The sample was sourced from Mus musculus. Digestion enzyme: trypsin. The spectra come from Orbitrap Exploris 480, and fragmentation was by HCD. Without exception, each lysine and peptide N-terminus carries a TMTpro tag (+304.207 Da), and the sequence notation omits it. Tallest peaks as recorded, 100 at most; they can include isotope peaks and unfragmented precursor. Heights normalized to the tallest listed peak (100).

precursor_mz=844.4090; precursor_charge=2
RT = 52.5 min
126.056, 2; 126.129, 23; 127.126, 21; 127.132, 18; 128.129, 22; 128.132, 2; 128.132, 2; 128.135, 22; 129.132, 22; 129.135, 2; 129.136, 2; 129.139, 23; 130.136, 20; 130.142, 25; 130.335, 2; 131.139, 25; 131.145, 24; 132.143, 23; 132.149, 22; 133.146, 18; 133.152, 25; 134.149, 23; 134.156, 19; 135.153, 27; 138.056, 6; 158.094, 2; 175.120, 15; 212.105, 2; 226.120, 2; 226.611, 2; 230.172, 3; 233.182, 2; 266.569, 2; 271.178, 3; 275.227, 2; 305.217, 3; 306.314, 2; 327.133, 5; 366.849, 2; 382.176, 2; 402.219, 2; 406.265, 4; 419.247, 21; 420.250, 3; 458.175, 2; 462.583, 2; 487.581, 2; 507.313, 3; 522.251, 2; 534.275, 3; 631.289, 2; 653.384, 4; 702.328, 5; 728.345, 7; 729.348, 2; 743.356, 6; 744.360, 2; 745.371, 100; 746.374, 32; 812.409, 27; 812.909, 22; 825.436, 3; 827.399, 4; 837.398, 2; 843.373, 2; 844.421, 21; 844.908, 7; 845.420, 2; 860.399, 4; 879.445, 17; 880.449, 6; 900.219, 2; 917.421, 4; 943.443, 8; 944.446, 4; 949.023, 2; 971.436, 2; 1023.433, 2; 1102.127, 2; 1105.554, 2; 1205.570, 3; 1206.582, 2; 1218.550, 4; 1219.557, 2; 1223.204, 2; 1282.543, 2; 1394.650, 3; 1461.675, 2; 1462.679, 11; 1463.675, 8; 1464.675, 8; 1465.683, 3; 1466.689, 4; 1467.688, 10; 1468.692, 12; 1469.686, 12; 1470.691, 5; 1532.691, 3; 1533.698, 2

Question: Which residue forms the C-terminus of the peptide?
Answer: R (arginine).

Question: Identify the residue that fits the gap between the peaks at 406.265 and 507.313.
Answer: The spacing of 101.048 matches threonine (T), whose residue mass is 101.048.

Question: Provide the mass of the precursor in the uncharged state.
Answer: Neutral mass: 1686.803 Da; formula: (m/z − 1.00728) × 2.

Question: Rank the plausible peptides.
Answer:
1. TTSSM(ox)DPNDMLR (99%)

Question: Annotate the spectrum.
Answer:
126.129 → reporter ion
127.126 → reporter ion
127.132 → reporter ion
128.129 → reporter ion
128.132 → reporter ion
128.132 → reporter ion
128.135 → reporter ion
129.132 → reporter ion
129.135 → reporter ion
129.136 → reporter ion
129.139 → reporter ion
130.136 → reporter ion
130.142 → reporter ion
131.139 → reporter ion
131.145 → reporter ion
132.143 → reporter ion
132.149 → reporter ion
133.146 → reporter ion
133.152 → reporter ion
134.149 → reporter ion
134.156 → reporter ion
135.153 → reporter ion
158.094 → y1-NH3
175.120 → y1
212.105 → internal-PN
271.178 → y2-NH3
305.217 → cleaved tag
327.133 → internal-DPN
402.219 → y3-NH3
406.265 → b1
419.247 → y3
420.250 → y3 isotope
458.175 → internal-PNDM
507.313 → b2
534.275 → y4
631.289 → y5-NH3
728.345 → y6-NH3
729.348 → y6-NH3 isotope
745.371 → y6
746.374 → y6 isotope
812.409 → precursor-CH4SO++
812.909 → precursor-CH4SO++ isotope
860.399 → y7
879.445 → b6-CH4SO
880.449 → b6-CH4SO isotope
943.443 → b6
944.446 → b6 isotope
1205.570 → b9-CH4SO
1206.582 → b9-CH4SO isotope
1218.550 → y11-CH4SO
1219.557 → y11-CH4SO isotope
1282.543 → y11

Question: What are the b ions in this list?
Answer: b1, b2 and b6.

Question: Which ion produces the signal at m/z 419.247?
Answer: m/z 419.247 is identified as y3, representing the last 3 residues (MLR), charge 1+.

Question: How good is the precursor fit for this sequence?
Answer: A theoretical m/z of 844.4012 puts the error at +9.3 ppm.